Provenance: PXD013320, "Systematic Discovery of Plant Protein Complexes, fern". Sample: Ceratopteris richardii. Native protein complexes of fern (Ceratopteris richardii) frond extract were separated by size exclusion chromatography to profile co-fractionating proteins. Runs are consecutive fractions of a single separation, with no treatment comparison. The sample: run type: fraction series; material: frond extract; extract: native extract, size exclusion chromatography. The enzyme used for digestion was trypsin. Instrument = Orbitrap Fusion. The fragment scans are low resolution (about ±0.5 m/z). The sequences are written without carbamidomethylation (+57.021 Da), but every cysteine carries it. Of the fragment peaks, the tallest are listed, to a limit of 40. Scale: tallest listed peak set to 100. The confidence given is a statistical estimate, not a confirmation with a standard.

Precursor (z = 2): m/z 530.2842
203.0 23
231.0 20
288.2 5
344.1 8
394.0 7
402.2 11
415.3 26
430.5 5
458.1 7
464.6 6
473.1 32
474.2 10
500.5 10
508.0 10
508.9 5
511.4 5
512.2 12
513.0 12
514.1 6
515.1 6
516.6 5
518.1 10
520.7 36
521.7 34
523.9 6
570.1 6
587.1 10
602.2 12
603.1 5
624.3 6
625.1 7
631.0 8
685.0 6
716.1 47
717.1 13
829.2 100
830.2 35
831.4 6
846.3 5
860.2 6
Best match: MVLNEANLR
Estimated probability: 0.99
Modifications: none
Matched intensity: 64%
Protein: Thylakoid lumenal protein TL20.3, chloroplastic (KP509_20G040100, A0A8T2SHX8)
Neutral mass: 1058.554 Da
Order not shown by the fragments: L8-R9
Annotated peaks: 203.0 a2, 231.0 b2, 288.2 y2, 344.1 b3, 402.2 y3, 415.3 y7^2, 458.1 b4, 464.6 y8^2, 473.1 y4, 474.2 y4+i, 570.1 b5-NH3, 587.1 b5, 602.2 y5, 603.1 y5+i, 716.1 y6, 717.1 y6+i, 829.2 y7, 830.2 y7+i